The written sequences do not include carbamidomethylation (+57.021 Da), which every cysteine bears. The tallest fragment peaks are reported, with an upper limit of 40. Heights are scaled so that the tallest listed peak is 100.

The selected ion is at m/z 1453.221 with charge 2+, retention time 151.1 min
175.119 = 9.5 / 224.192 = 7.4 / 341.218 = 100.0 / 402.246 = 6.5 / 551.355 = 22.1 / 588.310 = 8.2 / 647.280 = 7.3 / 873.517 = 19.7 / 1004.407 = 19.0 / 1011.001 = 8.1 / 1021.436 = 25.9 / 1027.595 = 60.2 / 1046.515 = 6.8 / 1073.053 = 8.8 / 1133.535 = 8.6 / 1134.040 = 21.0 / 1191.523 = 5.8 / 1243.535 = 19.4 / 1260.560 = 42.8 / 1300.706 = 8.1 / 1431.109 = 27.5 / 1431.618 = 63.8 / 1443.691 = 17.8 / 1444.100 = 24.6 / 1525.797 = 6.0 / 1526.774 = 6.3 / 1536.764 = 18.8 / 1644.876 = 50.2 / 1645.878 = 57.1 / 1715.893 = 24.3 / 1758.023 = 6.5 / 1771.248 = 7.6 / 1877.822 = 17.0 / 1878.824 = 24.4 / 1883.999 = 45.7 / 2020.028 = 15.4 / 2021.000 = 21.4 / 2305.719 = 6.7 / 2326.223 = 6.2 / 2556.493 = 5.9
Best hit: GPQSNYGGPYPAAPTFGSQPGPPQPLPPK with an M+1 precursor
Confidence: strong, 90%
Next best: n/a
Formula: C134H194N34O39
Bonds covered: 8 of 28
From protein: Protein transport protein Sec24C (SEC24C, P53992)
Protein positions: 291-319
Organism: Homo sapiens
Observed mass: 2904.427 Da (M+1 peak)
Assignments: 341.218 y3, 1027.595 y10, 1645.878 y16 isotope, 1644.876 y16, 1883.999 y19, 1260.560 b13, 1021.436 b10, 1878.824 b19 isotope, 1715.893 y17, 551.355 y5, 873.517 y8, 1243.535 b13-NH3, 1004.407 b10-NH3, 1877.822 b19, 647.280 b6

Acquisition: This one is from Homo sapiens. Sample details: material: cells; strain: 143B.TK- and its rho0 derivative (mixed); method: SILAC labelling, Q Exactive; silac mix: rho0 cells versus parental 143B.TK- cells. The protease here was trypsin. Fragmentation = HCD.